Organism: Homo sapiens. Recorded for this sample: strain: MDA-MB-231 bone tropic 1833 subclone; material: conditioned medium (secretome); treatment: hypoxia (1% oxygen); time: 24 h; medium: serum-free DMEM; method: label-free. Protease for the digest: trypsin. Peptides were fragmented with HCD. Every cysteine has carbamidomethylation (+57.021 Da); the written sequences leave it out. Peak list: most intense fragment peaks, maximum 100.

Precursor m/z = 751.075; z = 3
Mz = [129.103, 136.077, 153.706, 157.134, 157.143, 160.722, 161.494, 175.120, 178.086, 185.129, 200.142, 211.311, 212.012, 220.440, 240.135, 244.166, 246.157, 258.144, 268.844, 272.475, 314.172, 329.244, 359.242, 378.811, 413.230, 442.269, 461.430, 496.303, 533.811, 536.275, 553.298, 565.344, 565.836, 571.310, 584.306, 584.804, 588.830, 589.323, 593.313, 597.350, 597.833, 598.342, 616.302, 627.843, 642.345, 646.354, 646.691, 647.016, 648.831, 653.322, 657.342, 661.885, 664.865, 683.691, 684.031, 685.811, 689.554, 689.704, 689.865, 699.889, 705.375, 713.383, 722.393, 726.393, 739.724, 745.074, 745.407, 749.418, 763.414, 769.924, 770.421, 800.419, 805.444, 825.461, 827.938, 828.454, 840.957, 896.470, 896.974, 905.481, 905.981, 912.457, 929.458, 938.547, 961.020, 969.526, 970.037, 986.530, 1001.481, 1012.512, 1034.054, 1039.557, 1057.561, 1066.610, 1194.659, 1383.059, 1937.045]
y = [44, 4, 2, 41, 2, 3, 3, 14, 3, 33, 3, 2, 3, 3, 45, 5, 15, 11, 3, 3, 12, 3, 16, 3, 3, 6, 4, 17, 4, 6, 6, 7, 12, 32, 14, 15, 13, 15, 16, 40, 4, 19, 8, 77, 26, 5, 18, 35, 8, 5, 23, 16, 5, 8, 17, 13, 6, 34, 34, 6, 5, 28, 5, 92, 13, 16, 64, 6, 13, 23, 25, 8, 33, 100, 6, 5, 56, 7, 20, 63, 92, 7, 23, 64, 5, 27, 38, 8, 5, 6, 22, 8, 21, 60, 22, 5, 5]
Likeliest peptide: ALEKEAASEKQQLVETHLAR [99%]
Modifications: none
Elemental formula: C96H163N29O33
Calculated mass: 2250.1968 Da
Explained intensity: 75%
Backbone bonds with an ion: 18 of 19
Source protein: Amyloid beta precursor like protein 2 (APLP2, Q06481)
Protein positions: 440-459
Protein's organism: Homo sapiens
Order not fixed by the main ion series: A1-L2
Matched peaks:
y1 175.120
y2 246.157
y3 359.242
y4 496.303
y5 597.350
y6 726.393
y7 825.461
y7²⁺ 413.230
y8 938.547
y9 1066.610
y9²⁺ 533.811
y10 1194.659
y10²⁺ 597.833
y11²⁺ 661.885
y13²⁺ 769.924
y14²⁺ 805.444
y15²⁺ 840.957
y16²⁺ 905.481
y17²⁺ 969.526
y17³⁺ 646.691
y18²⁺ 1034.054
y18³⁺ 689.704
b2 185.129
b3 314.172
b4 442.269
b5 571.310
b6 642.345
b7 713.383
b8 800.419
b9 929.458
b10 1057.561
b11²⁺ 593.313
b12²⁺ 657.342
b14²⁺ 763.414
b15²⁺ 827.938
y10-H2O²⁺ 588.830
y10-NH3²⁺ 589.323
y16-H2O²⁺ 896.470
y16-NH3²⁺ 896.974
y17-NH3²⁺ 961.020
b5-H2O 553.298
b10-H2O 1039.557
b11-H2O²⁺ 584.306
b11-NH3²⁺ 584.804
b12-NH3²⁺ 648.831
b13-NH3²⁺ 705.375
a2 157.134
parent-H2O³⁺ 745.074
parent-NH3³⁺ 745.407
int. EK-H2O 240.135
int. EK 258.144
y13²⁺ M+1 770.421
y16²⁺ M+1 905.981